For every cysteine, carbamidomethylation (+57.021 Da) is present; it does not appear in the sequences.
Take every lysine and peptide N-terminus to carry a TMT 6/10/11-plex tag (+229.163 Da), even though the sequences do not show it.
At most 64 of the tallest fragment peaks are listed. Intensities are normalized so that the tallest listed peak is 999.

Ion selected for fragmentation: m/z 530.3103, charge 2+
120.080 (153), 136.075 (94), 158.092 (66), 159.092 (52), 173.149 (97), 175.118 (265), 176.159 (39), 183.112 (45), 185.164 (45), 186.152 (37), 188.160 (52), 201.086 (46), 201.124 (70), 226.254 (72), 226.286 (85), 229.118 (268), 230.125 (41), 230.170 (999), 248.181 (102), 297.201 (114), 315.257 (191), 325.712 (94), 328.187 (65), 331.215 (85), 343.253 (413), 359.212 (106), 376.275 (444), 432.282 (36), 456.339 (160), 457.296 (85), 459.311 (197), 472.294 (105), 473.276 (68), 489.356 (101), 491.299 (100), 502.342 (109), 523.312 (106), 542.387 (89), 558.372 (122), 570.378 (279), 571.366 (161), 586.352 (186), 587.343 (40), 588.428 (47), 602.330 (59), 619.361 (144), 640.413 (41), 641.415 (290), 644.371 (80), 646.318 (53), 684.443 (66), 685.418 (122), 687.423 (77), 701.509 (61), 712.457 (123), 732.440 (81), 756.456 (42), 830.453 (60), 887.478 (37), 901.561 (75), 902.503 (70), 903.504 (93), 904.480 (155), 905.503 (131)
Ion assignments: 175.118 (y1 +R), 587.343 (y5), 644.371 (y6 +G), 586.352 (b3 +WGL), 685.418 (b4 +V), 756.456 (b5 +A), 158.092 (y1-NH3), 159.092 (immonium W), 230.170 (cleaved tag)
First choice: WGLVAER
Match confidence: 0.90
PTMs: only the fixed ones | Molecular formula: C46[13C]4H79N12[15N]O12 | Monoisotopic mass: 1058.6076 Da | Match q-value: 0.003 | From protein: Piezo-type mechanosensitive ion channel component 1 (PIEZO1, Q92508) | Residues: 781-787 | Species: Homo sapiens | Observed mass: 1058.606 Da | Order not fixed by the main ion series: none

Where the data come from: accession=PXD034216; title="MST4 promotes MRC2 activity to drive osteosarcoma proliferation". Species sampled: Homo sapiens. Experimental condition: strain: SaOS-2; material: osteosarcoma cells; tmt mix: MST4 overexpression and empty vector control, three replicates each. Proteins were proteolysed with trypsin. How were the spectra acquired? On Orbitrap Fusion, using HCD.